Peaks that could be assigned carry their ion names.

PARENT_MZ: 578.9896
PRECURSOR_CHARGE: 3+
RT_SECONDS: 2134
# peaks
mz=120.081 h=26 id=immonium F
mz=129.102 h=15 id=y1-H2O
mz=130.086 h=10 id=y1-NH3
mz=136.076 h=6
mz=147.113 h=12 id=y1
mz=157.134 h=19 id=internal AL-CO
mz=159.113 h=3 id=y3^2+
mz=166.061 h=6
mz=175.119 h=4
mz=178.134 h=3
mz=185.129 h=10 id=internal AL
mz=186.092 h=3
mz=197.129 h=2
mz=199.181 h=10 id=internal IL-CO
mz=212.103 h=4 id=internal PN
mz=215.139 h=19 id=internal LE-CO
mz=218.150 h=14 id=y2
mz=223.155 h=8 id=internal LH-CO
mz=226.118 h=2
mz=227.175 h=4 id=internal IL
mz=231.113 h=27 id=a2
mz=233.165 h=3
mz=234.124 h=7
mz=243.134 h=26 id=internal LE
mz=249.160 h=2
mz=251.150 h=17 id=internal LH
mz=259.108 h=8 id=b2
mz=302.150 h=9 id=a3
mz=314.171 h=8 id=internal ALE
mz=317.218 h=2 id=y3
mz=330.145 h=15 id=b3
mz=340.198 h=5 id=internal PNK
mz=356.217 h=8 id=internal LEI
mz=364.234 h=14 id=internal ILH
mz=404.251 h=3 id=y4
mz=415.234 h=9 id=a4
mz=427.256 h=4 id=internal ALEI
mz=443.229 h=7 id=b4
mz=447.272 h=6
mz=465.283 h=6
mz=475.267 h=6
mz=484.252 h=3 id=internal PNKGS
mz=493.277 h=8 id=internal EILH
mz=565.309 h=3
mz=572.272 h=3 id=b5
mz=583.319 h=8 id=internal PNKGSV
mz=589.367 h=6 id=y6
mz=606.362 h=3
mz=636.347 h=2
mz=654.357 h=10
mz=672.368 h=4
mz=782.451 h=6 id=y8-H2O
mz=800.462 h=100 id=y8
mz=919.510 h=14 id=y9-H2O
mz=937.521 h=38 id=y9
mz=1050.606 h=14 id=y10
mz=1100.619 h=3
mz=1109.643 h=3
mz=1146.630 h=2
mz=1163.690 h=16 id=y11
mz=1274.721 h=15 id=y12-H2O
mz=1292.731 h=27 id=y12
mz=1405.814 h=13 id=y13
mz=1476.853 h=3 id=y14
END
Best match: (pyro)-QFALEILHPNKGSVAK
Est. probability: 99%
Lower-ranked matches: nothing close
Formula: C80H127N21O22
Calculated mass: 1733.9465 Da
Precursor mass error: +0.3 ppm
Share of listed intensity explained: 87%
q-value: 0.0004
Organism: Plasmodium falciparum
Order taken from the database: Q1-F2, P9-N10, K11-G12

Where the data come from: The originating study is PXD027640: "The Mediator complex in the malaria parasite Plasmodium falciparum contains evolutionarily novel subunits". The specimen is from Plasmodium falciparum 3D7. The study asks whether Plasmodium falciparum has a Mediator complex. It identifies interaction partners of the conserved Mediator subunit PfMed31 by co-immunoprecipitation of HA-tagged PfMed31 from parasites, followed by mass spectrometry. Only one pull-down run is deposited. Conditions of this sample: strain: 3D7; genotype: PfMed31 HA-tagged; treatment: bait: PfMed31-HA. Proteolytic enzyme: trypsin. Recorded on Q Exactive.